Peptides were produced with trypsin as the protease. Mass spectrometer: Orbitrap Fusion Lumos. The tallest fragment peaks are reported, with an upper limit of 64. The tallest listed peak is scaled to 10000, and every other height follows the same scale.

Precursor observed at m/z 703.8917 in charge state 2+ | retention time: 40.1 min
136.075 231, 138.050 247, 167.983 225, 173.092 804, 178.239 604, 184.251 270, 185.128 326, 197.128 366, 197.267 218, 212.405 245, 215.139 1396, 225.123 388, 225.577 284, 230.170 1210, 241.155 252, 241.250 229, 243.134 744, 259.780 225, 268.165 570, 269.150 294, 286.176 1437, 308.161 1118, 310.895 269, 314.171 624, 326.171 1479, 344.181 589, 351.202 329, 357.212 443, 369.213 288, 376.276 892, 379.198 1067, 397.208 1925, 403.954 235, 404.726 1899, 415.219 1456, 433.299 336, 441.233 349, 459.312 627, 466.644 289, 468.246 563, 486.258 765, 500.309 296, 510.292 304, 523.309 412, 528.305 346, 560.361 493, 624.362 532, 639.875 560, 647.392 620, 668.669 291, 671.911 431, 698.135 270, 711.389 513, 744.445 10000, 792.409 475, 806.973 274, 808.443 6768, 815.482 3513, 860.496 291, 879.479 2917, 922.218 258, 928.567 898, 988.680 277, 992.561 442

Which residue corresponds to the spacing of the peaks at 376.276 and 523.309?
The two peaks differ by 147.033; this matches methionine (M) with oxidation, residue mass 147.035.

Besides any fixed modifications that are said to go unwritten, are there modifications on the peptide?
Yes, report oxidation on M10 and a TMT 6/10/11-plex tag on K11.

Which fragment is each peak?
376.276  y1
523.309  y2
624.362  y3
711.389  y4
808.443  y5
404.726  y5(2+)
879.479  y6
992.561  y7
243.134  b2
344.181  b3
415.219  b4
528.305  b5
459.312  y2-CH4SO
560.361  y3-CH4SO
647.392  y4-CH4SO
744.445  y5-CH4SO
815.482  y6-CH4SO
928.567  y7-CH4SO
225.123  b2-H2O
326.171  b3-H2O
397.208  b4-H2O
510.292  b5-H2O
215.139  a2
500.309  a5
173.092  int TA
185.128  int AL
268.165  int ITA-H2O
286.176  int ITA
357.212  int TALA
369.213  int LAPS
230.170  tag ion

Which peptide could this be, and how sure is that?
EITALAPSTM(ox)K(tmt) (very strong)

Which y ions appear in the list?
y1, y2, y3, y4, y5, y6 and y7.

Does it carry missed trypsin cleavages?
Missed sites: 0.

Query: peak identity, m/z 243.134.
Assignment for m/z 243.134: b2, i.e. the first 2 residues (EI), charge 1+.

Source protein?
Actin alpha cardiac muscle 1 (ACTC1, A0ABI7ZQP5), residues 557 to 567; number of other genes with the same peptide: 5.